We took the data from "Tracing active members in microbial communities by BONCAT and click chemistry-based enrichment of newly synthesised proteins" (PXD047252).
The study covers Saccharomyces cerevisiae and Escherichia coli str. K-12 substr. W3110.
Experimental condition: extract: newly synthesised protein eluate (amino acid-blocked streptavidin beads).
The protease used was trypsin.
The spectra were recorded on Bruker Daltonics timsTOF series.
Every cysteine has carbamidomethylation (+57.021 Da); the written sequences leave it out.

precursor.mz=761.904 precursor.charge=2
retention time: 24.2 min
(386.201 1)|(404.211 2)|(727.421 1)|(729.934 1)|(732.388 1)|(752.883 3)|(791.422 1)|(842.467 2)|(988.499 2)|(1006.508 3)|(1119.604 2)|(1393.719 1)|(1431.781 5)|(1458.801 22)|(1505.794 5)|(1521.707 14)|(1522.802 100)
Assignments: 386.201 is y3-H2O, 404.211 is y3, 727.421 is b6-CH4SO, 732.388 is y6, 791.422 is b6, 988.499 is b8-H2O, 1006.508 is b8, 1119.604 is b9, 1522.802 is precursor
Candidates:
#1 M[+15.9949]RQLFVNTLQEK (confidence 90%)
Molecular formula: C66H111N19O20S
Calculated mass: 1521.7973 Da
Explained intensity: 68%
Bonds covered: 3 of 11
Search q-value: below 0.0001
Residues the ladder does not order: M1-V6, N7-T8, Q10-K12